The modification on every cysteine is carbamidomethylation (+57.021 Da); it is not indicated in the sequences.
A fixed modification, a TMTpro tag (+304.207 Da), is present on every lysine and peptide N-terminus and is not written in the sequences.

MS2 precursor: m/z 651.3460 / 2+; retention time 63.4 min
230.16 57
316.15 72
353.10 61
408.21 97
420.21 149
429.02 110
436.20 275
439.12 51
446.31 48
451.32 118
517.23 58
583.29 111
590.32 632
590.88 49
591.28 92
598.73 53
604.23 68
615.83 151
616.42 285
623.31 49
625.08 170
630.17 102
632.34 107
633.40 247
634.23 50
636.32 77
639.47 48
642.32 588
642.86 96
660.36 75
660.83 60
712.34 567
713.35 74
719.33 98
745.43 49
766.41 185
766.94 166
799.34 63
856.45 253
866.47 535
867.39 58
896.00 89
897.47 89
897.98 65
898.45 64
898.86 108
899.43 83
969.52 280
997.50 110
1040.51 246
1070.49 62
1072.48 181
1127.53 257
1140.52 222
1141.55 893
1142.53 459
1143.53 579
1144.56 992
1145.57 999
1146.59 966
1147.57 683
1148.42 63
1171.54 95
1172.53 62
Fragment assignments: 446.31 -> y4, 590.32 -> y6 +SG, 719.33 -> y7 +E, 866.47 -> y8 +F, 436.20 -> b1 +M, 583.29 -> b2 +F, 712.34 -> b3 +E, 799.34 -> b4 +S, 856.45 -> b5 +G, 969.52 -> b6 +I, 1040.51 -> b7 +A, 1127.53 -> b8 +S, 316.15 -> y3-NH3, 408.21 -> a1, 642.32 -> precursor-H2O++, 713.35 -> b3 13C, 867.39 -> y8 13C
Ranking:
1) MFESGIASR, probability 0.99
Elemental formula: C50[13C]7H93N13[15N]2O17S
Backbone bonds with an ion: 8 of 8
Order not fixed by the main ion series: none

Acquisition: The biological source of the sample is Streptomyces formicae. Recorded for this sample: material: whole-cell biomass; medium: SFM agar; time: 5 days growth. Peptides were generated by digestion with trypsin. Instrument: Orbitrap Eclipse, CID. MS2 resolution: low (0.5 m/z tolerance).